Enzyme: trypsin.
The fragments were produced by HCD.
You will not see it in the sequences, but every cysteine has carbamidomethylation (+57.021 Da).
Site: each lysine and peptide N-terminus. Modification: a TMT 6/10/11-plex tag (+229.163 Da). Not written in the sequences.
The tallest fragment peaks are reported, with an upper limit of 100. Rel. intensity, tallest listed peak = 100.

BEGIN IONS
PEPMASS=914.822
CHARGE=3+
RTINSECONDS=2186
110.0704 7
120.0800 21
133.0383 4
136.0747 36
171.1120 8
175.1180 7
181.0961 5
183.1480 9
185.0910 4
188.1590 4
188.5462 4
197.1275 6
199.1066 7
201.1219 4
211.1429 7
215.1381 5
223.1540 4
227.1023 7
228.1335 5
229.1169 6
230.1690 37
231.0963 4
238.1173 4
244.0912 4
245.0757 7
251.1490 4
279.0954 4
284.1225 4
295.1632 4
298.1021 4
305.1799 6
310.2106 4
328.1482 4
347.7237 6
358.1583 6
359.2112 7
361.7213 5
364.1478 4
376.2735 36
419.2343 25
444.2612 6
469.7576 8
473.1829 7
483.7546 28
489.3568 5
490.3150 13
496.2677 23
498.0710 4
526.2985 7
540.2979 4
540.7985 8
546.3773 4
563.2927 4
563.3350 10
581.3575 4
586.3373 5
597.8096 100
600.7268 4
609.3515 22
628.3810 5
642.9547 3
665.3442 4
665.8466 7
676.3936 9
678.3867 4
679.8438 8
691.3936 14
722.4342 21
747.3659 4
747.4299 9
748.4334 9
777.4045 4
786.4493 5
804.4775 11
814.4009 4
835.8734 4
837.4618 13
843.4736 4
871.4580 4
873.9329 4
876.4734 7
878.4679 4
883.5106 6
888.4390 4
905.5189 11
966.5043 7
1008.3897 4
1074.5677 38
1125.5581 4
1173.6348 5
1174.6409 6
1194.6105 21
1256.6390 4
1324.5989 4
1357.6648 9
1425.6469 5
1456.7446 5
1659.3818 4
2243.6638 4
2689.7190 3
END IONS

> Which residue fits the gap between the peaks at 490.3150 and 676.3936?
Here the gap is 186.0786, a match for tryptophan (W) with its residue mass of 186.0793.

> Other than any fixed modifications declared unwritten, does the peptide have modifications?
None.

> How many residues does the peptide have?
19 amino acid residues.

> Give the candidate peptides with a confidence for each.
#1 EHLIDELDYVLVPTEAWNK (very high)

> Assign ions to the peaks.
110.07	imm(H)
136.07	imm(Y)
171.11	internal PT-CO
181.10	internal PT-H2O
197.13	internal VP
199.11	internal PT
201.12	internal ID-CO
223.15	internal HL-CO
229.12	internal ID
230.17	whole tag
231.10	internal TE
245.08	internal DE
251.15	internal HL
279.10	internal DY
305.18	b3^2+
310.21	internal LVP
328.15	internal PTE
358.16	internal IDE
359.21	b1
361.72	b4^2+
376.27	y1
419.23	b5^2+
473.18	internal DELD
483.75	b6^2+
490.32	y2
496.27	b2
540.30	b7^2+
581.36	a3
597.81	b8^2+
609.35	b3
676.39	y3
722.43	b4
747.43	y4
837.46	b5
876.47	y5
966.50	b6
1074.57	y7
1173.63	y8
1174.64	y8 M+1
1194.61	b8
1357.66	b9
1456.74	b10

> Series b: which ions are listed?
b1, b2, b3, b4, b5, b6, b7, b8, b9 and b10.

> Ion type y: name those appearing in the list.
y1, y2, y3, y4, y5, y7 and y8.